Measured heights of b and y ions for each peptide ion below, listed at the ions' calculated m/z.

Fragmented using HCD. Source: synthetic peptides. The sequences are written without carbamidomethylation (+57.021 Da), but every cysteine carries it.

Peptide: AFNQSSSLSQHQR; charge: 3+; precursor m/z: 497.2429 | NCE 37
175.119 26 y1+
219.113 25 b2+
220.622 5 y3++
284.651 1 y4++
303.178 31 y2+
328.167 19 y5++
333.156 5 b3+
384.709 13 y6++
428.225 15 y7++
440.236 51 y3+
471.741 17 y8++
515.257 17 y9++
548.246 1 b5+
568.295 29 y4+
579.286 2 y10++
636.308 3 y11++
655.327 100 y5+
768.411 29 y6+
855.443 36 y7+
942.475 35 y8+
1029.507 38 y9+

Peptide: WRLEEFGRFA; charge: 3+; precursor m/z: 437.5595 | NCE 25
293.161 8 b4++
299.161 23 y5++
431.216 8 b6++
450.246 100 y4+
562.796 59 y9++
585.314 26 b4+
597.314 81 y5+
714.357 61 b5+
726.357 26 y6+

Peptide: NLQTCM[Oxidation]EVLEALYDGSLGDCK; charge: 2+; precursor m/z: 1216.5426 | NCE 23
228.134 4 b2+
307.143 22 y2+
356.193 18 b3+
422.170 7 y3+
457.241 6 b4+
479.192 42 y4+
592.276 20 y5+
679.308 8 y6+
736.329 51 y7+
851.356 69 y8+
893.349 15 b7+
992.418 38 b8+
1014.420 100 y9+
1038.950 12 y18++
1102.979 59 y19++
1105.502 30 b9+
1127.504 49 y10+
1198.541 69 y11+
1234.544 39 b10+
1305.581 37 b11+
1327.583 47 y12+
1418.665 39 b12+
1440.667 34 y13+
1581.729 5 b13+

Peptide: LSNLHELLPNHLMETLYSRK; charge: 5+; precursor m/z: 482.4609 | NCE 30
147.113 10 y1+
201.123 10 b2+
277.158 20 y4++
315.166 4 b3+
333.700 8 y5++
347.680 4 b6++
384.224 5 y6++
390.246 31 y3+
404.222 4 b7++
426.561 6 y10+++
496.926 13 y12+++
514.266 7 y8++
553.309 100 y4+
570.808 11 y9++
634.841 16 b11++
639.337 10 y10++
661.016 12 y16+++
666.393 21 y5+
694.352 24 b6+
696.359 12 y11++
744.885 24 y12++
767.441 10 y6+
801.427 4 y13++
807.436 28 b7+
821.424 6 b14++
896.484 5 y7+
920.520 4 b8+
1027.524 7 y8+
1140.608 4 y9+

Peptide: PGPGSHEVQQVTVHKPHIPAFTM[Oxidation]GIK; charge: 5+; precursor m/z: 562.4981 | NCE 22
147.113 2 y1+
155.081 5 b2+
267.127 3 b6++
331.648 3 b7++
381.182 4 b8++
440.733 100 y8++
445.212 3 b9++
497.276 5 y9++
498.275 3 y13+++
509.241 8 b10++
531.297 3 y14+++
558.775 11 b11++
560.294 3 b16+++
605.980 8 b17+++
609.299 4 b12++
614.331 2 y11++
643.674 87 b18+++
712.370 7 y6+
716.398 5 y19+++
746.908 3 y13++
759.412 3 y20+++
783.407 4 y7+
846.966 4 y15++
880.460 22 y8+

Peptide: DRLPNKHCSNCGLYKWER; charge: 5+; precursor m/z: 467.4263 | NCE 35
175.119 58 y1+
245.624 2 y3++
272.135 37 b2+
287.828 3 b7+++
298.661 2 b5++
304.162 25 y2+
309.672 14 y4++
371.183 3 y8+++
385.219 54 b3+
391.203 31 y5++
408.196 6 b10+++
431.238 7 b7++
447.745 11 y6++
476.256 34 y7++
490.241 100 y3+
511.253 7 b8++
554.769 21 b9++
556.271 24 y8++
611.791 15 b10++
618.336 42 y4+
656.809 3 y10++
720.317 8 b12++
724.410 10 b6+
781.399 27 y5+
951.505 3 y7+

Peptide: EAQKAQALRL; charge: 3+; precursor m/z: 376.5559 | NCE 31
132.102 10 y1+
288.203 47 y2+
400.261 12 y7++
401.287 61 y3+
472.324 100 y4+
600.383 45 y5+
671.420 75 y6+
799.515 11 y7+

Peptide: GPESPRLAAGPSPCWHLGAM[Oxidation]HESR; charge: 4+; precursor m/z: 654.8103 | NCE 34
155.081 93 b2+
175.119 40 y1+
262.151 71 y2+
284.124 27 b3+
371.156 12 b4+
391.194 18 y3+
458.719 8 y8++
499.556 33 y12+++
527.248 35 y9++
528.253 29 y4+
560.791 5 b12++
560.917 5 y14+++
620.288 20 y10++
624.305 14 b18+++
624.310 14 b6+
675.288 9 y5+
689.333 5 b14++
700.303 22 y11++
737.394 7 b7+
746.325 16 y6+
748.830 79 y12++
778.372 48 y21+++
792.346 20 y13++
803.346 100 y7+
808.431 28 b8+
821.387 51 y22+++
840.872 11 y14++
869.383 15 y15++
879.468 37 b9+
904.901 8 y16++
907.444 9 b17++
916.431 63 y8+
936.490 80 b10+
1053.489 34 y9+
1120.575 9 b12+
1239.569 10 y10+

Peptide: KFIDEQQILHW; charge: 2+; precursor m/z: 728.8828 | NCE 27
205.097 15 y1+
276.171 20 b2+
342.156 100 y2+
381.195 2 b6++
389.255 21 b3+
445.224 5 b7++
455.240 25 y3+
501.766 5 b8++
504.282 25 b4+
558.308 1 b9++
568.324 12 y4+
591.301 2 y9++
626.838 94 b10++
633.324 8 b5+
664.835 4 y10++
696.383 12 y5+
761.383 10 b6+
824.441 10 y6+
889.441 19 b7+
953.484 24 y7+
1002.525 34 b8+
1068.511 41 y8+
1115.609 79 b9+
1181.595 44 y9+
1252.668 7 b10+
1328.663 34 y10+

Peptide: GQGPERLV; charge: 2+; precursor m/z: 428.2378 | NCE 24
118.086 3 y1+
186.087 32 b2+
231.170 1 y2+
243.109 6 b3+
307.187 6 y5++
335.698 10 y6++
369.698 2 b7++
387.271 4 y3+
399.727 2 y7++
469.204 1 b5+
516.314 2 y4+
613.367 18 y5+
625.305 1 b6+
670.388 100 y6+
738.389 3 b7+

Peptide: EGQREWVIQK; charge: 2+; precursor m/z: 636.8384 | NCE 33
147.113 40 y1+
275.171 39 y2+
315.130 1 b3+
388.255 27 y3+
393.680 7 b6++
443.214 14 b7++
471.231 6 b4+
487.324 7 y4+
499.756 4 b8++
543.806 1 y8++
572.317 16 y9++
600.274 10 b5+
673.403 4 y5+
786.353 31 b6+
802.446 2 y6+
885.421 100 b7+
958.547 1 y7+
998.505 93 b8+
1126.564 29 b9+